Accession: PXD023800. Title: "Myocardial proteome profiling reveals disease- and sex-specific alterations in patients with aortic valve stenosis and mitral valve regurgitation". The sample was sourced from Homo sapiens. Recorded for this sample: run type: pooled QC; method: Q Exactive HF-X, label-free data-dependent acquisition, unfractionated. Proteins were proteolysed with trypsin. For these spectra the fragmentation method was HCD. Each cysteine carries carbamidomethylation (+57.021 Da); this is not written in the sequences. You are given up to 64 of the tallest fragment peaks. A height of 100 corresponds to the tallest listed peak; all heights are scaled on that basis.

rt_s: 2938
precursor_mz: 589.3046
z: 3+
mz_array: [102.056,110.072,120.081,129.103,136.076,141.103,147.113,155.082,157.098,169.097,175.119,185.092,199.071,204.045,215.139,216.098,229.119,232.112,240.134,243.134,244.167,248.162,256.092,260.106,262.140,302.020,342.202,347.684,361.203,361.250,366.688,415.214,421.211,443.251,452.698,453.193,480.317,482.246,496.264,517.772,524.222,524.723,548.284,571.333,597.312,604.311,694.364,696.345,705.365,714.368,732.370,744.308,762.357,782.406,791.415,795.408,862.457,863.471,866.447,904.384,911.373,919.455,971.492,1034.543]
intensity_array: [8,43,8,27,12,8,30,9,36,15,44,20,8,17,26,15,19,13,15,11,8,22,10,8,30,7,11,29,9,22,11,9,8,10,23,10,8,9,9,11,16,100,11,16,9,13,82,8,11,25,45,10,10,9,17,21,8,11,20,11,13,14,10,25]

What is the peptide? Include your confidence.
SPPGPPAQPAATPTSPHR (99%)

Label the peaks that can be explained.
Imm-H: 110.072
PA-CO internal: 141.103
PG internal: 155.082
a2: 157.098
PA internal: 169.097
y1: 175.119
b2: 185.092
PAA internal: 240.134
y6++: 347.684
y4: 496.264
y10++: 517.772
PGPPAQ internal: 548.284
y5: 597.312
b7: 604.311
y6: 694.364
y14-H2O++: 705.365
y14++: 714.368
b8: 732.370
y16-H2O++: 782.406
y16++: 791.415
y7: 795.408
y8: 866.447
b11: 971.492
y10: 1034.543

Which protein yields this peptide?
Striated muscle preferentially expressed protein kinase (SPEG, Q15772), residues 320 to 337.

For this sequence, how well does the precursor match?
The calculated m/z comes out at 589.3042, for an error of +0.7 ppm.